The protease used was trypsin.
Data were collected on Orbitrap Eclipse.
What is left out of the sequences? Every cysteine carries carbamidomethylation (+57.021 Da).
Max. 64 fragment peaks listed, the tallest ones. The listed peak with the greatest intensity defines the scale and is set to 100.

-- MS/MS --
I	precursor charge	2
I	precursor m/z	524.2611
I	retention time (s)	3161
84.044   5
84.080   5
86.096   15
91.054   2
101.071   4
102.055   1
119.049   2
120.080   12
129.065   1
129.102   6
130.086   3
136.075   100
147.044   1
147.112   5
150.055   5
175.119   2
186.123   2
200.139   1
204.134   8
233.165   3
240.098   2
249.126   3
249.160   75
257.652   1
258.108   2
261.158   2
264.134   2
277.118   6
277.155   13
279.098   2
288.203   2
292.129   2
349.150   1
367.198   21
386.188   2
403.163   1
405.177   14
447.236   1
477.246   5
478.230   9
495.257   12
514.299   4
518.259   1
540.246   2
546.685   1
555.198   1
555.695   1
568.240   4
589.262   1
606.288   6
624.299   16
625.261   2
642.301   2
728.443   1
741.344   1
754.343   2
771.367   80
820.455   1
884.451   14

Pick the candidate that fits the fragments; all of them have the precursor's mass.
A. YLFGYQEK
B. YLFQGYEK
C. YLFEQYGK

Select C (YLFEQYGK).

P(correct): 99%
Assigned peaks: 147.112: y1 +K; 204.134: y2 +G; 367.198: y3 +Y; 495.257: y4 +Q; 624.299: y5 +E; 771.367: y6 +F; 386.188: y6^2; 884.451: y7 +L; 277.155: b2 +YL; 129.102: y1-H2O; 130.086: y1-NH3; 186.123: y2-H2O; 477.246: y4-H2O; 478.230: y4-NH3; 606.288: y5-H2O; 754.343: y6-NH3; 249.160: a2; 233.165: int. LF-CO; 240.098: int. EQ-H2O; 258.108: int. EQ; 261.158: int. LF; 264.134: int. QY-CO; 277.118: int. FE; 292.129: int. QY; 349.150: int. QYG; 405.177: int. FEQ; 518.259: int. LFEQ; 568.240: int. FEQY; 84.044: E-H2O immonium; 84.080: K-NH3 immonium; 86.096: L/I immonium; 101.071: Q immonium; 102.055: E immonium; 120.080: F immonium; 136.075: Y immonium